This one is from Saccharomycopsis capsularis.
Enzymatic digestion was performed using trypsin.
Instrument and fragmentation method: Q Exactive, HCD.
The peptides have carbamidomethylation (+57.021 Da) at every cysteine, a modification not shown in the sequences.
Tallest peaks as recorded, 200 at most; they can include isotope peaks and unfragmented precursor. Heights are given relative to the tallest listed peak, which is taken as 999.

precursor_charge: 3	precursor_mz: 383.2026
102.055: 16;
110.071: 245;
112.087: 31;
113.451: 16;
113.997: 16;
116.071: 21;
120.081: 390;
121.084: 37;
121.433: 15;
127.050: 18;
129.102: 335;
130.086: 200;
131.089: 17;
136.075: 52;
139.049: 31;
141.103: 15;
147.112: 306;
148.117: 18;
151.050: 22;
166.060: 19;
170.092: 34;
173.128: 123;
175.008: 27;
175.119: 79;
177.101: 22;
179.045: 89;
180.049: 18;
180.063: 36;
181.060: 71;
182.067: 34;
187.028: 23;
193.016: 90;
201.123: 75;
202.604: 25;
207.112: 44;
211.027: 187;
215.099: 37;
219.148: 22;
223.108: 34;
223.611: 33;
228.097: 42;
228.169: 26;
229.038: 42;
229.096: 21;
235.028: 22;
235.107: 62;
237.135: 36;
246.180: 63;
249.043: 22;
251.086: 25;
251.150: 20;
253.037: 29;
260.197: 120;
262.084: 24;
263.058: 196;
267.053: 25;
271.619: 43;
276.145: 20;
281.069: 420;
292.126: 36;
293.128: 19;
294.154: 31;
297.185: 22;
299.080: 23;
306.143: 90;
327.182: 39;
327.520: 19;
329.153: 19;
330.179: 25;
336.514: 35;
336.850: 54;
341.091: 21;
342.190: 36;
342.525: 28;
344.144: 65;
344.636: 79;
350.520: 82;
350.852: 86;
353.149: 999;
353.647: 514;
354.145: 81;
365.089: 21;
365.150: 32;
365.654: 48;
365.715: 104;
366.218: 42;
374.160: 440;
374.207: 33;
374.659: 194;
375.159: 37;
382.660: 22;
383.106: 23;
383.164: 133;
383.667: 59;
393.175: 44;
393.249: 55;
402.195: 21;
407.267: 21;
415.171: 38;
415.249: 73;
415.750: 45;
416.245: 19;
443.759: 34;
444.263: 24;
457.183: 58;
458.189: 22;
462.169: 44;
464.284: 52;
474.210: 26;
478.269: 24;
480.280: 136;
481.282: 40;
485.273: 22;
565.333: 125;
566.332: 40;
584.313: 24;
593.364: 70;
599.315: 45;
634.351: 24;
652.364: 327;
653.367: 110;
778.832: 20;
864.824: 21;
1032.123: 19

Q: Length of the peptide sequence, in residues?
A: Length: 10 residues.

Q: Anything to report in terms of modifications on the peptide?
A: The answer is yes: oxidation on M2.

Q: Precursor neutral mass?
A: 1146.586 Da, found by subtracting 1.00728 from the m/z and multiplying the difference by 3.

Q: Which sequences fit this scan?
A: NM[Oxidation]GVHISFVK (confidence 0.99)

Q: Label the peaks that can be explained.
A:
110.071,Imm-H
120.081,Imm-F
121.084,Imm-F iso1
129.102,y1-H2O
130.086,y1-NH3
131.089,y1-NH3 iso1
147.112,y1
148.117,y1 iso1
228.169,y2-H2O
246.180,y2
262.084,b2
294.154,int(GVH)
297.185,y5^2+
365.715,y6^2+
366.218,y6^2+ iso1
393.249,y3
415.249,y7^2+
415.750,y7^2+ iso1
443.759,y8^2+
444.263,y8^2+ iso1
480.280,y4
481.282,y4 iso1
593.364,y5

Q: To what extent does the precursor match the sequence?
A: The m/z calculates to 383.2025, so the error is +0.4 ppm.

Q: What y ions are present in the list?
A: y1, y2, y3, y4, y5, y6, y7 and y8.

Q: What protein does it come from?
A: ADP-ribosylation factor GTPase-activating protein (DASC09_037940, A0AAV5QP69, Saccharomycopsis crataegensis), residues 98 to 107.

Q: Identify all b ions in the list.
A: b2.